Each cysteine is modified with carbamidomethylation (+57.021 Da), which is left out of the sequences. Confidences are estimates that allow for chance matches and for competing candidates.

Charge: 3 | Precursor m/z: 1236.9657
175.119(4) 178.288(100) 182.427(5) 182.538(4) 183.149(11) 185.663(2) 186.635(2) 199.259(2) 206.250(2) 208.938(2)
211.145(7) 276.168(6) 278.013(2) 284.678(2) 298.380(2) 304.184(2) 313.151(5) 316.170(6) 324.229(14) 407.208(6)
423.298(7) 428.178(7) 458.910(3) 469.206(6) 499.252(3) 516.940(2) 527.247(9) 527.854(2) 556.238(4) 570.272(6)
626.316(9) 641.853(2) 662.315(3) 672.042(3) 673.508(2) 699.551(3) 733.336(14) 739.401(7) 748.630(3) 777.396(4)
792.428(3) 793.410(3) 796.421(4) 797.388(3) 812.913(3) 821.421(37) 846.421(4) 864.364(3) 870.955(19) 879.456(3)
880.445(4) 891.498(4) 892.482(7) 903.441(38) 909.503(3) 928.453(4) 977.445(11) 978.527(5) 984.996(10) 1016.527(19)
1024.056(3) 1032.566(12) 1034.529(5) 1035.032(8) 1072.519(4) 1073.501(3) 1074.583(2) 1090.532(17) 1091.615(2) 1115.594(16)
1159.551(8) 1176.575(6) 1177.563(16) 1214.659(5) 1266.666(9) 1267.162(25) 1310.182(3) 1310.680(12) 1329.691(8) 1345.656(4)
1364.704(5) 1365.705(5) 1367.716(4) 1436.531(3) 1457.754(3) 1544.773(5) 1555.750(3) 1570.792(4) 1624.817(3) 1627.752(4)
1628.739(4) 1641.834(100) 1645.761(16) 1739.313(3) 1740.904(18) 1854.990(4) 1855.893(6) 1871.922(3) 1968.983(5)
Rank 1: ALMMSTNN(+0.98)ILSPANGEPIIVPSQDVVLGLYYMTR - 50%; else ALMMSTN(+0.98)NILSPANGEPIIVPSQDVVLGLYYMTR - 45%
These differ only in where the modification sits.
Protein match: DNA-directed RNA polymerase subunit beta' (rpoC, P0A8T8)
Annotated peaks (best match): y1 (175.119) | internal-PI-28 (183.149) | internal-PI (211.145) | y2 (276.168) | internal-PSQ (313.151) | b3 (316.170) | internal-PII (324.229) | y3 (407.208) | internal-PIIV (423.298) | internal-PSQD (428.178) | internal-PANGE (469.206) | internal-PSQDV (527.247) | y4 (570.272) | internal-PSQDVV (626.316) | y5 (733.336) | y14-17^2 (812.913) | y14^2 (821.421) | y6 (846.421) | b8 (864.364) | y15^2 (870.955) | y7 (903.441) | b9 (977.445) | y8 (1016.527) | y18-17^2 (1024.056) | y18^2 (1032.566) | b10-18 (1072.519) | b10-17 (1073.501) | b10 (1090.532) | y9 (1115.594) | b11-18 (1159.551) | b11 (1177.563) | y10 (1214.659) | y23^2 (1266.666) | y23^2+i (1267.162) | y24^2 (1310.182) | y11 (1329.691) | b13 (1345.656) | y12 (1457.754) | y13 (1544.773) | y14-17 (1624.817) | b16-18 (1627.752) | b16-17 (1628.739) | y14 (1641.834) | b16 (1645.761) | y15 (1740.904) | b18 (1855.893) | b19 (1968.983)

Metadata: Taxonomy: Escherichia coli. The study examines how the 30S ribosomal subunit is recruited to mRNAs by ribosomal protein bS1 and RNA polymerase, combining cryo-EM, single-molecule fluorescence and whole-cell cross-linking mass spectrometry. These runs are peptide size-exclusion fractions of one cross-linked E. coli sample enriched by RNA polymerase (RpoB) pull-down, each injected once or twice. The sample: fraction: peptide SEC fraction 5. Digestion protease: trypsin. Fragmentation: HCD; instrument: Orbitrap Fusion Lumos.